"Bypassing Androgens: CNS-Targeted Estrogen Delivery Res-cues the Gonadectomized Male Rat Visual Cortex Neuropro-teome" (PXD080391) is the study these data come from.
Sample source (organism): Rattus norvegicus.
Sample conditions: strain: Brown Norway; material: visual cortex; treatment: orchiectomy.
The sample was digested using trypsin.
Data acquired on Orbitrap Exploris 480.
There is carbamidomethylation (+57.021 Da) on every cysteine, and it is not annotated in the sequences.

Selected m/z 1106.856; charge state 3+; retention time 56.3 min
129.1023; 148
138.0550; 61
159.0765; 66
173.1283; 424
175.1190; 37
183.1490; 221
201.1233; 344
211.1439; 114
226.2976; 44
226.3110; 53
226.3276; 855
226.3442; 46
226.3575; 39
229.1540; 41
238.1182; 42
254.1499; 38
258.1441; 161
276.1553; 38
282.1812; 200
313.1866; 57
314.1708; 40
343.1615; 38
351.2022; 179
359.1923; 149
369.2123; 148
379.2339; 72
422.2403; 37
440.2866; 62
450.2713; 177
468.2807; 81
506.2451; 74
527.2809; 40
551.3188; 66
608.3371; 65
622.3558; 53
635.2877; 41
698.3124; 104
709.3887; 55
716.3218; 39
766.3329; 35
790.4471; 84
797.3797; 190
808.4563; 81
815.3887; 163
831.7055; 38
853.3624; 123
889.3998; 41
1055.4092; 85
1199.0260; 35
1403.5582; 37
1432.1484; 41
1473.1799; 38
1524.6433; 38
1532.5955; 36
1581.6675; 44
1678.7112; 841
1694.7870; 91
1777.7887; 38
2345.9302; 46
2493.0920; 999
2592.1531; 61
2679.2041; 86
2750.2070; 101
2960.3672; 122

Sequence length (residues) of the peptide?
33 residues.

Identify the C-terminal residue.
Lysine (K).

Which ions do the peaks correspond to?
276.1553 [y2 +EK], 506.2451 [y4 +TE], 635.2877 [y5 +E], 766.3329 [y6 +M], 853.3624 [y7 +S], 1055.4092 [y9 +SD], 1524.6433 [y13], 1581.6675 [y14 +G], 1678.7112 [y15 +P], 1777.7887 [y16 +V], 889.3998 [y16^2+], 2493.0920 [y24], 2592.1531 [y25 +V], 2679.2041 [y26 +S], 2750.2070 [y27 +A], 1432.1484 [y28^2+ +I], 2960.3672 [y29 +P], 201.1233 [b2 +TV], 258.1441 [b3 +G], 359.1923 [b4 +T], 129.1023 [y1-18], 551.3188 [b6-18], 622.3558 [b7-18], 709.3887 [b8-18], 808.4563 [b9-18], 173.1283 [a2], 159.0765 [int(GT)], 183.1490 [int(PI-28)], 211.1439 [int(PI)], 254.1499 [int(VPG)], 282.1812 [int(PIA)], 343.1615 [int(PGST)], 351.2022 [int(VPGP)], 369.2123 [int(GTPI)], 468.2807 [int(PIASV)]

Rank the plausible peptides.
1. TVGTPIASVPGSTNTGTVPGPEKDSDSMETEEK (prob. 99%)

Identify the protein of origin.
26S proteasome non-ATPase regulatory subunit 1 (Psmd1, O88761), residues 270 to 302.

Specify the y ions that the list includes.
y2, y4, y5, y6, y7, y9, y13, y14, y15, y16, y24, y25, y26, y27, y28 and y29.